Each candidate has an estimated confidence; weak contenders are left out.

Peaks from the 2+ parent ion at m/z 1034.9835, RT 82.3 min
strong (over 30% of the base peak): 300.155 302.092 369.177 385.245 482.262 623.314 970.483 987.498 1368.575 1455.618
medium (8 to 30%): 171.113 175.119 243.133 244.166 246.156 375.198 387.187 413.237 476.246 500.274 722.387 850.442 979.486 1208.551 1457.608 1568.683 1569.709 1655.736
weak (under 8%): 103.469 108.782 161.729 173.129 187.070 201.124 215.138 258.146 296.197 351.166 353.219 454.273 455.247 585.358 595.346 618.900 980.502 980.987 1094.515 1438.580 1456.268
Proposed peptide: IEGLSISC[Carbamidomethyl]NDEGAVFTEAR as its M+1 isotope
Match probability: 0.90
Modified residues: carbamidomethylation on C8 | Bond coverage: 16 of 18 | Measured neutral mass: 2067.952 Da (M+1 peak)
Interpreted peaks: [(171.113, "int. GL"), (173.129, "int. LS-CO"), (175.119, "y1"), (187.070, "int. EG"), (201.124, "int. LS"), (215.138, "a2"), (243.133, "b2"), (246.156, "y2"), (258.146, "int. GLS"), (300.155, "b3"), (375.198, "y3"), (385.245, "a4"), (387.187, "int. EGLS"), (413.237, "b4"), (476.246, "y4"), (482.262, "b5-H2O"), (500.274, "b5"), (595.346, "b6-H2O"), (623.314, "y5"), (722.387, "y6"), (850.442, "y8"), (979.486, "y9"), (1094.515, "y10"), (1208.551, "y11"), (1368.575, "y12"), (1438.580, "y13-NH3"), (1455.618, "y13"), (1568.683, "y14"), (1655.736, "y15")]

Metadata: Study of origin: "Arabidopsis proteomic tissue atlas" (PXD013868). The sample was taken from Arabidopsis thaliana. Sample details: strain: Columbia-0; genotype: wild type. Enzymatic digestion was performed using trypsin. Fragmentation was carried out by HCD, with Q Exactive HF as the instrument.